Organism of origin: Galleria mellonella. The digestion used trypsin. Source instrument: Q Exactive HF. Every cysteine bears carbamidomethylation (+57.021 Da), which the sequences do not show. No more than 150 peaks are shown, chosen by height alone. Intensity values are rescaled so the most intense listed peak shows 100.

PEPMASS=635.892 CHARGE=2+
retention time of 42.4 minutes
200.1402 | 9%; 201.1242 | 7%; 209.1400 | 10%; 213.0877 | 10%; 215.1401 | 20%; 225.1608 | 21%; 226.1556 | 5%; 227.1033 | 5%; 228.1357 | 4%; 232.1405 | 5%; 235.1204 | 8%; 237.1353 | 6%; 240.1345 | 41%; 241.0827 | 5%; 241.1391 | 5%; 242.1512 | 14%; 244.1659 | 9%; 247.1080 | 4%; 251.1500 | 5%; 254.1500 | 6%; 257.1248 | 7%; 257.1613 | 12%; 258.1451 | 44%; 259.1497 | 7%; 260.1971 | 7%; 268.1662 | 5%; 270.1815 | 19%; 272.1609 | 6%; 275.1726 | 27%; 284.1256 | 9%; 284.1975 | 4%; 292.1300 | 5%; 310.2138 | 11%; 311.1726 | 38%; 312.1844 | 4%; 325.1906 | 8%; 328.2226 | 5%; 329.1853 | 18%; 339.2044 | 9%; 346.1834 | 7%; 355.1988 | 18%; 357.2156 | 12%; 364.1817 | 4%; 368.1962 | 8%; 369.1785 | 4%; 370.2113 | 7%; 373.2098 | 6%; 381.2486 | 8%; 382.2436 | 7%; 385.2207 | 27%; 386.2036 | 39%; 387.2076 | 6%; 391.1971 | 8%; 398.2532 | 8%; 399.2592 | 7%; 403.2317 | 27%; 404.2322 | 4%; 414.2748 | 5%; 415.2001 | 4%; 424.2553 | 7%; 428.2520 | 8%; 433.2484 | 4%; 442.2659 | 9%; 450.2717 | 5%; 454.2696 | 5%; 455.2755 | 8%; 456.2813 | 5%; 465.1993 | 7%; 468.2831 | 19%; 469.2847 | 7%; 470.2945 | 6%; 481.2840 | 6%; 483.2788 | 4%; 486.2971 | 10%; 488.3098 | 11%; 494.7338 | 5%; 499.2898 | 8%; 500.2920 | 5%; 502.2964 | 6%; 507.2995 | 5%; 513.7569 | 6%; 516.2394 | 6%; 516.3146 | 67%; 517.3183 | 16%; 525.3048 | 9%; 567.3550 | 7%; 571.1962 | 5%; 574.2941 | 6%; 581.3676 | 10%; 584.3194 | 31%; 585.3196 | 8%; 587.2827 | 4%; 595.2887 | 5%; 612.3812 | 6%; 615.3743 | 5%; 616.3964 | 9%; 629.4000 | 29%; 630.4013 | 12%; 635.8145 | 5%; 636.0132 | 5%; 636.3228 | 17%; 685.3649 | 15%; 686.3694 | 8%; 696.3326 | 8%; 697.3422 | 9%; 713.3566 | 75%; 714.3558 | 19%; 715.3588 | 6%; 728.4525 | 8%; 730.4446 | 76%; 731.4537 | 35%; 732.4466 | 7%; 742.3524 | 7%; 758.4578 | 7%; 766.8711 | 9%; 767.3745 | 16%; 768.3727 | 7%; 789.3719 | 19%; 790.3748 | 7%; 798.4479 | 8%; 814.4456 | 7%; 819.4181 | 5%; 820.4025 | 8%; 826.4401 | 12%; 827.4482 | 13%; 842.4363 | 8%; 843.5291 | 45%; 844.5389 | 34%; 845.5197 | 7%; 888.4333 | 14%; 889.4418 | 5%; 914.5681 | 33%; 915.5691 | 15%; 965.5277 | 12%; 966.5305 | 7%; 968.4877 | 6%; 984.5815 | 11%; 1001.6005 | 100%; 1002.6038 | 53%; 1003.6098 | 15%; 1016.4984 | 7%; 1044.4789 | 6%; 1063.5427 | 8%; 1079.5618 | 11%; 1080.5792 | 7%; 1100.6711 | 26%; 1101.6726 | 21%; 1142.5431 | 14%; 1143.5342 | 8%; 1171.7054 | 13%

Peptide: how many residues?
Its length is 12 residues.

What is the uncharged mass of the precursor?
1269.769 Da [(m/z − 1.00728) × 2].

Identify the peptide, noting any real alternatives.
VAVSALTILQQK
How sure: confident

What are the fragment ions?
internal SAL-H2O at 254.1500, y2-H2O at 257.1613, y2-NH3 at 258.1451, y2-NH3 isotope at 259.1497, b3 at 270.1815, internal SAL at 272.1609, y2 at 275.1726, internal LTI-H2O at 310.2138, internal LTI at 328.2226, internal AVSA at 329.1853, b4-H2O at 339.2044, b4 at 357.2156, internal LQQ at 370.2113, internal SALT at 373.2098, y3-H2O at 385.2207, y3-NH3 at 386.2036, y3-NH3 isotope at 387.2076, internal ALTI at 399.2592, y3 at 403.2317, y3 isotope at 404.2322, b5 at 428.2520, internal TILQ at 456.2813, y4-NH3 at 499.2898, y4-NH3 isotope at 500.2920, y4 at 516.3146, y4 isotope at 517.3183, y5 at 629.4000, y5 isotope at 630.4013, y6 at 730.4446, y6 isotope at 731.4537, y7 at 843.5291, y7 isotope at 844.5389, y8 at 914.5681, y8 isotope at 915.5691, y9-NH3 at 984.5815, y9 at 1001.6005, y9 isotope at 1002.6038, y9 2nd isotope at 1003.6098, y10 at 1100.6711, y10 isotope at 1101.6726, y11 at 1171.7054